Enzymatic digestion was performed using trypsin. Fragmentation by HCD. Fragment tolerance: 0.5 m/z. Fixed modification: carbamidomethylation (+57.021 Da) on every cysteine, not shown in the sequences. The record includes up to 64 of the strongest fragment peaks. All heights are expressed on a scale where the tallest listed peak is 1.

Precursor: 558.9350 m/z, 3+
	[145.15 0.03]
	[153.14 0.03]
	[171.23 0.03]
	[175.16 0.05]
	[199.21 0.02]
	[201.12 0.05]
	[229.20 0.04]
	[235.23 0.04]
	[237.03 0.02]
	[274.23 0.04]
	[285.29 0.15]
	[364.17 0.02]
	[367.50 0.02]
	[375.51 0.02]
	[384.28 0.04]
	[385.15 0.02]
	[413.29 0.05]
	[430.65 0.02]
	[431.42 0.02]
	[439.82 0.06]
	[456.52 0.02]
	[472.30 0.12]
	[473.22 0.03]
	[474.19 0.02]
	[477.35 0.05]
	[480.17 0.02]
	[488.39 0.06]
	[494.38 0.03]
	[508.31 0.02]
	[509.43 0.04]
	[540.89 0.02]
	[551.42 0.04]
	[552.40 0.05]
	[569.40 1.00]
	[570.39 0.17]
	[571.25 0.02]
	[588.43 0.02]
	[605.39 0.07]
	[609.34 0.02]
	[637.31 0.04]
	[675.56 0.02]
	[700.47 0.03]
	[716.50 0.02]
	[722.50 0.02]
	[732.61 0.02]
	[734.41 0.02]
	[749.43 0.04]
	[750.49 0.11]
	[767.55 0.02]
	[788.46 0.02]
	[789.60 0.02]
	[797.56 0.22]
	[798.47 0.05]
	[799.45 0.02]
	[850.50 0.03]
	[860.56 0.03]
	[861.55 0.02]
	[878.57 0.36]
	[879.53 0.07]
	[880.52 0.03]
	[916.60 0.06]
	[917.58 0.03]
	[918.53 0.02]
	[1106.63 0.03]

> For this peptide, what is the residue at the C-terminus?
Arginine (R)

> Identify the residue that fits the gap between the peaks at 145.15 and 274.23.
Gap of 129.08 observed, consistent with residue mass 129.04 for glutamate (E).

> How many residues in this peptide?
A total of 15 residues.

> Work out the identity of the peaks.
175.16 y1 +R, 472.30 y4 +PAE, 569.40 y5 +P, 285.29 y5++, 700.47 y6 +M, 797.56 y7 +P, 145.15 b2 +SG, 274.23 b3 +E, 508.31 b5 +PH, 637.31 b6 +E, 750.49 b7 +L, 878.57 b8 +Q, 439.82 b8++, 488.39 b9++ +P, 1106.63 b10 +M, 551.42 y5-H2O, 552.40 y5-NH3, 473.22 y4 isotope, 570.39 y5 isotope, 798.47 y7 isotope, 879.53 b8 isotope

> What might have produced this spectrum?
{"SGEPHELQPMPPAER": "99%"}

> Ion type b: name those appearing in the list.
b2, b3, b5, b6, b7, b8, b9 and b10.